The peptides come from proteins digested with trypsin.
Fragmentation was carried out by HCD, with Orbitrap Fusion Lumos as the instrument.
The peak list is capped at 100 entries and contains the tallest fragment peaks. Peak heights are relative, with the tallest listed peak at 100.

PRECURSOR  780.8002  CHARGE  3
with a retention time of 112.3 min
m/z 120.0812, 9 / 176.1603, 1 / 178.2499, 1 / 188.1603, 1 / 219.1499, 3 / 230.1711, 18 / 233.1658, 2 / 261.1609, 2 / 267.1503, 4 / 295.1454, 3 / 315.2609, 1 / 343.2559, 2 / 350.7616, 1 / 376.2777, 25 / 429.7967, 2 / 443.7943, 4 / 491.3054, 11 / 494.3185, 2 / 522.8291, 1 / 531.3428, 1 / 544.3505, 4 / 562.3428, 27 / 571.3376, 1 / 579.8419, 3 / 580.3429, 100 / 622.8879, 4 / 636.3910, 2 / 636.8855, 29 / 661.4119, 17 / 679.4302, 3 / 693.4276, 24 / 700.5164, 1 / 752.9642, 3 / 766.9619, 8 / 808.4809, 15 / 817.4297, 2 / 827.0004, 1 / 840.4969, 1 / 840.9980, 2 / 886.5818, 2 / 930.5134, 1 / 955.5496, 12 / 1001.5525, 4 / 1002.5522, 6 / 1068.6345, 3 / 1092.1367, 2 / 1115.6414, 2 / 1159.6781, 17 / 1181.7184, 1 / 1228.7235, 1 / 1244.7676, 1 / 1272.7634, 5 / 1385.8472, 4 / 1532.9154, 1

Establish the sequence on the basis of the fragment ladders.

The uncharged mass of the precursor at m/z 780.8002 (3+) is 2339.379 Da.

y-ion ladder, read starting at the C-terminus, from H2O plus a proton (19.018):
y1 376.2777: +357.2599 = K(+229.16)
y2 491.3054: +115.0277 = D
y3 562.3428: +71.0374 = A
y4 661.4119: +99.0691 = V
y5 808.4809: +147.0690 = F
y6 955.5496: +147.0687 = F
y7 1068.6345: +113.0849 = L/I
y8 1181.7184: +113.0839 = L/I
Going from the last y ion to the whole peptide (MH+): 1158.67 = an unassigned stretch

b ions in order from the N-terminus, measured from a proton (1.007):
b1 343.2559: +342.2486 = L/I with the terminal +229.16
b2 700.5164: +357.2605 = K(+229.16)
b ion 886.5818: +186.0654 = a gap that may be W, or A + D, or E + G (this step gives no order)
b ion 1159.6781: +273.0963 = a gap that may be C(+57.02) + L/I, or S + W (this step gives no order)
b ion 1272.7634: +113.0853 = L/I
b ion 1385.8472: +113.0838 = L/I
b ion 1532.9154: +147.0682 = F

So far the sequence reads (tmt)-LK(tmt)[186.0654][273.0963]LLFFVADK(tmt), with masses in place of the unread parts. Leu and Ile weigh the same, so both are written L.

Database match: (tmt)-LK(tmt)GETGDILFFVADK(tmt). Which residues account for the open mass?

186.0654 Da is GE, whose residues add up to 186.064.
273.0963 Da is TGD, whose residues add up to 273.096.
Total: 2339.371 Da calculated, 2339.379 Da from the precursor.

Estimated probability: 99%
Fragment matches:
b7^2 580.3429
b8^2 636.8855
y3 562.3428
y1 376.2777
b9^2 693.4276
tag ion 230.1711
y4 661.4119
b7 1159.6781
y5 808.4809
y6 955.5496
y2 491.3054
F immonium 120.0812
b10^2 766.9619
b8 1272.7634
b4^2 443.7943
b9 1385.8472
internal FF-CO 267.1503
y7 1068.6345
internal FF 295.1454
internal LF 261.1609
b1 343.2559
b11^2 isotope 840.9980
b5^2 494.3185
b4 886.5818
internal LF-CO 233.1658
a1 315.2609
b6^2 522.8291
b2 700.5164
b11^2 840.4969
y8 1181.7184
b7-H2O^2 571.3376
b10 1532.9154
b2^2 350.7616
a8 1244.7676